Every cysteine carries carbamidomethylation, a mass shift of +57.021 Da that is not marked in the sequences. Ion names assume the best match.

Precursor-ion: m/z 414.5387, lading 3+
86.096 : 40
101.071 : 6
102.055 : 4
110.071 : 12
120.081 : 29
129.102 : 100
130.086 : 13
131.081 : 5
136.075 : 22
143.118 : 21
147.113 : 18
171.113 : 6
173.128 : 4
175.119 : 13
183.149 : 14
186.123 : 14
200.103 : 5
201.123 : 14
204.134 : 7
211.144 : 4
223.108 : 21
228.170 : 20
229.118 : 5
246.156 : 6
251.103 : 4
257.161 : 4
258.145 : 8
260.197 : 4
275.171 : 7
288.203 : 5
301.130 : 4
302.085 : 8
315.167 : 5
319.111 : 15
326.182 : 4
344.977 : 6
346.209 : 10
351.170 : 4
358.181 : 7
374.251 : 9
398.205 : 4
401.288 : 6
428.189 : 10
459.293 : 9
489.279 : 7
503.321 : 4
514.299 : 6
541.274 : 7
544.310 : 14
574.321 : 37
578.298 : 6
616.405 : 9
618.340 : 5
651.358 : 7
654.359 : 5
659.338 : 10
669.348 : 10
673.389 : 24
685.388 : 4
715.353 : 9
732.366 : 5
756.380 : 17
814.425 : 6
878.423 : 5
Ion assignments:
* 147.113 = y1
* 204.134 = y2
* 351.170 = y3
* 578.298 = y5
* 715.353 = y6
* 358.181 = y6++
* 878.423 = y7
* 201.123 = b2
* 129.102 = y1-H2O
* 130.086 = y1-NH3
* 186.123 = y2-H2O
* 514.299 = y5-CH4SO
* 651.358 = y6-CH4SO
* 326.182 = y6-CH4SO++
* 814.425 = y7-CH4SO
* 173.128 = a2
* 86.096 = Imm-L/I
* 110.071 = Imm-H
* 136.075 = Imm-Y
ID: LSYYHNLM(+15.99)GK
How sure: high
Close rivals: nothing close
Molecular formula: C56H84N14O16S | Calculated monoisotopic mass: 1240.5910 Da | Mass error: +2.6 ppm | Matched intensity: 41% | Bonds covered: 7 of 9 | Measured neutral mass: 1240.594 Da

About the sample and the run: The sample was taken from Borreliella burgdorferi. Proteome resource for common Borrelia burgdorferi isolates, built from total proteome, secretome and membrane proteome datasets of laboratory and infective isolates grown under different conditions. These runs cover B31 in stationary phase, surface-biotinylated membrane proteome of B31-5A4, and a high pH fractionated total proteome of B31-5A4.